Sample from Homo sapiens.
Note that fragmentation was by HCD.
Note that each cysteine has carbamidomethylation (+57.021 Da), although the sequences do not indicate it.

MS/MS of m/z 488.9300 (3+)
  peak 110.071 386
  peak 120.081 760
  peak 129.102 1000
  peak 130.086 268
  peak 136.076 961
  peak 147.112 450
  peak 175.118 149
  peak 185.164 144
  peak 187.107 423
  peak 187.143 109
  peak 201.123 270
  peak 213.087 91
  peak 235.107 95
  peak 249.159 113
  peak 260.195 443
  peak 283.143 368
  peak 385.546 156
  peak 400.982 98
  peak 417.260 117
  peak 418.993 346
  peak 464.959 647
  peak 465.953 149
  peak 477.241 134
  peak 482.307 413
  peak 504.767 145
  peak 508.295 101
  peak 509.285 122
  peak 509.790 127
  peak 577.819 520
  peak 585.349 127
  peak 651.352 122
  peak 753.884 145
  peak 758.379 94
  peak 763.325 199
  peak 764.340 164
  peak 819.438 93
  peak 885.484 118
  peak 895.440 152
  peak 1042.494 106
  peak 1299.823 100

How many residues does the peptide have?
Peptide length = 11 residues.

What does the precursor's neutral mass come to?
From (m/z − 1.00728) × 3 we get 1463.768 Da.

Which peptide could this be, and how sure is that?
YFHFREPVELK
Chance of being right: 90%

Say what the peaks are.
110.071 (immonium H), 120.081 (immonium F), 129.102 (y1-H2O), 130.086 (y1-NH3), 136.076 (immonium Y), 147.112 (y1), 260.195 (y2), 283.143 (a2), 385.546 (y9+++), 509.285 (y8++), 509.790 (y8++ isotope), 577.819 (y9++), 585.349 (y5), 651.352 (y10++)